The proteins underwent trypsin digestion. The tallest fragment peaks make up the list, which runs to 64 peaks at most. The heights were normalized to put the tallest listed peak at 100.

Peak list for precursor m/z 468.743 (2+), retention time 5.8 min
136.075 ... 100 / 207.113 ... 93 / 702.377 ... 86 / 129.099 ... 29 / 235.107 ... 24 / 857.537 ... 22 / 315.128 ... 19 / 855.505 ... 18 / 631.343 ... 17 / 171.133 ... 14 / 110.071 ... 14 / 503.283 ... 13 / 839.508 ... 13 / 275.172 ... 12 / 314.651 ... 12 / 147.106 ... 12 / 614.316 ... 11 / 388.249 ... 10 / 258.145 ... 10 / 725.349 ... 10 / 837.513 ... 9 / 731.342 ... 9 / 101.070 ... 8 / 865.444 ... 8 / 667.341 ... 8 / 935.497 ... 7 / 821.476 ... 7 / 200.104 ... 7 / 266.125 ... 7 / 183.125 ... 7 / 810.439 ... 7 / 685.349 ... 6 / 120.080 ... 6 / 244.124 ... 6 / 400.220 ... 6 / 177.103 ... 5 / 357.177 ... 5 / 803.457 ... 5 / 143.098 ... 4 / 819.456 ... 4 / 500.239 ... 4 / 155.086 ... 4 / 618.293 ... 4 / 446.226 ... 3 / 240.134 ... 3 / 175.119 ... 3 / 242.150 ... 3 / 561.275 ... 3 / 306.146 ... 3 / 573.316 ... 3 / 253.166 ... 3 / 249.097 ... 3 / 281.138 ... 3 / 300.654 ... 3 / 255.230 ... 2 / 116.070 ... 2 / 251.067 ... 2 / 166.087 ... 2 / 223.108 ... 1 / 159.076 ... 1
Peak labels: 136.075 imm Y, 207.113 a2, 702.377 y6, 235.107 b2, 315.128 AQD internal, 631.343 y5, 503.283 y4, 275.172 y2, 614.316 y5-NH3, 258.145 y2-NH3, 101.070 imm Q, 865.444 y7, 200.104 AQ internal, 685.349 y6-NH3, 357.177 QDI internal, 242.150 IQ internal, 306.146 b3
Proposed peptides:
  AYAQDIQK: high
Calculated monoisotopic mass: 935.4712 Da
Intensity explained: 59%
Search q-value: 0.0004
Order taken from the database: D5-I6, Q7-K8